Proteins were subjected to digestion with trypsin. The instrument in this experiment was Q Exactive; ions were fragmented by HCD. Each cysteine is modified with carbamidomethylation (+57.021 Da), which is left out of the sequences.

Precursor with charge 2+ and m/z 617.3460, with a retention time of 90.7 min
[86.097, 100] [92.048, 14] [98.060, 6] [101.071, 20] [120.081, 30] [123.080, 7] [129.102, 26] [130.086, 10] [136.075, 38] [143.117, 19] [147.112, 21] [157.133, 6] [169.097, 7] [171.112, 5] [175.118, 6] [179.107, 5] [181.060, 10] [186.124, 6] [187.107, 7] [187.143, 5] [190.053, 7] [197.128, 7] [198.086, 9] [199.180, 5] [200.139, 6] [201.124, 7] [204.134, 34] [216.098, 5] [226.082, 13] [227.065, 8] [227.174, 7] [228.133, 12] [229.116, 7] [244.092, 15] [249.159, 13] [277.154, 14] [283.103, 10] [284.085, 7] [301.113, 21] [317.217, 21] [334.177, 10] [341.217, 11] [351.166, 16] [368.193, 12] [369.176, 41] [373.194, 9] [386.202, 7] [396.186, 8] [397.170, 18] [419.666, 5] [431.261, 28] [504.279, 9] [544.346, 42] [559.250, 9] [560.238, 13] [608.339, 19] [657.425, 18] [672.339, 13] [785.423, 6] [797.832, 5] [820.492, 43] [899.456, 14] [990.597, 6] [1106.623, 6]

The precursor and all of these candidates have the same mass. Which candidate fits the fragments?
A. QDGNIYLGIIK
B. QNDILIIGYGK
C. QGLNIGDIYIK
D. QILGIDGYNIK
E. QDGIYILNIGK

E

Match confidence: very strong, 99%
Annotation:
86.097 → imm. L/I
101.071 → a1
129.102 → y1-18
130.086 → y1-17
136.075 → imm. Y
143.117 → internal GI-28
147.112 → y1
171.112 → internal GI
186.124 → y2-18
187.107 → y2-17
199.180 → internal IL-28
200.139 → internal LN-28
204.134 → y2
216.098 → a2
226.082 → b2-18
227.065 → b2-17
227.174 → internal IL
228.133 → internal LN
244.092 → b2
249.159 → internal IY-28
277.154 → internal IY
283.103 → b3-18
284.085 → b3-17
301.113 → b3
317.217 → y3
334.177 → internal GIY
341.217 → internal ILN
396.186 → b4-18
397.170 → b4-17
431.261 → y4
504.279 → internal YILN
544.346 → y5
559.250 → b5-18
560.238 → b5-17
608.339 → precursor-18^2
657.425 → y6
672.339 → b6-18
785.423 → b7-18
820.492 → y7
899.456 → b8-18
990.597 → y9